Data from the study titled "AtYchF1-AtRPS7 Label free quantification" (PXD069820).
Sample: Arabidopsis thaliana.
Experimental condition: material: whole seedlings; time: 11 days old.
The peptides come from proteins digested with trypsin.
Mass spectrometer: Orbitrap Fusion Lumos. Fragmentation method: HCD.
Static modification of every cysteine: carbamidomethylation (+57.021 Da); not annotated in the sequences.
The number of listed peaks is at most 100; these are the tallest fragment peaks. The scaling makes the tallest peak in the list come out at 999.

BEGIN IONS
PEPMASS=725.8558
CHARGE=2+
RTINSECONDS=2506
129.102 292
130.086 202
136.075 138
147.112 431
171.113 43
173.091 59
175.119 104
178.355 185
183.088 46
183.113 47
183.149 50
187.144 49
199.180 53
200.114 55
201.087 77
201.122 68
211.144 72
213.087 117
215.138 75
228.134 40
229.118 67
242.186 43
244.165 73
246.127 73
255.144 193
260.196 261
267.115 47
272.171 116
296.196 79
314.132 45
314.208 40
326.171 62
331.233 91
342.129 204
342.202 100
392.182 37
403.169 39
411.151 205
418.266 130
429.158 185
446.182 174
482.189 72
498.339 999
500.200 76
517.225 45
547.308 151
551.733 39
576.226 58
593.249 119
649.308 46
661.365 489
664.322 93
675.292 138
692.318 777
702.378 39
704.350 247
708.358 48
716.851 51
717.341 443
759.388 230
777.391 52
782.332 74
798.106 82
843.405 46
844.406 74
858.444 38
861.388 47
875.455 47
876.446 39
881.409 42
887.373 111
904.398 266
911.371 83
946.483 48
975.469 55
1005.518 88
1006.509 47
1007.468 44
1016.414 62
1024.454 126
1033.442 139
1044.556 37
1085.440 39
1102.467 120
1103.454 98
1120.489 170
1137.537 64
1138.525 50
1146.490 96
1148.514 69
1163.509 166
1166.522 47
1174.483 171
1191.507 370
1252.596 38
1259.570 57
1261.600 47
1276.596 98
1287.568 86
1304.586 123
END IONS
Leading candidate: [Carbamyl]-RMDFVPDESAIK
Conf.: fairly high, 90%
Other contenders: nothing close
Elemental formula: C62H99N17O21S | Precursor mass error: +3.3 ppm | Bonds covered: 9 of 11 | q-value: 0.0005 | Observed mass: 1449.697 Da | Residues whose order the peaks leave open: M2-D3, P6-D7
Peak labels:
| m/z | ion |
|---|---|
| 129.102 | y_1-H2O |
| 130.086 | y_1-NH3 |
| 147.112 | y_1 |
| 200.114 | b_1 |
| 213.087 | internal PD |
| 242.186 | y_2-H2O |
| 260.196 | y_2 |
| 314.208 | y_3-NH3 |
| 331.233 | y_3 |
| 342.129 | internal PDE |
| 418.266 | y_4 |
| 429.158 | b_3-NH3 |
| 446.182 | b_3 |
| 500.200 | internal PDESA |
| 517.225 | b_8^2 |
| 547.308 | y_5 |
| 551.733 | b_9-H2O^2 |
| 576.226 | b_4-NH3 |
| 593.249 | b_4 |
| 664.322 | a_5 |
| 675.292 | b_5-NH3 |
| 692.318 | b_5 |
| 716.851 | prec-H2O^2 |
| 717.341 | prec-NH3^2 |
| 759.388 | y_7 |
| 887.373 | b_7-NH3 |
| 904.398 | b_7 |
| 1005.518 | y_9 |
| 1016.414 | b_8-NH3 |
| 1033.442 | b_8 |
| 1102.467 | b_9-H2O |
| 1103.454 | b_9-NH3 |
| 1163.509 | a_10 |
| 1174.483 | b_10-NH3 |
| 1191.507 | b_10 |
| 1276.596 | a_11 |
| 1287.568 | b_11-NH3 |
| 1304.586 | b_11 |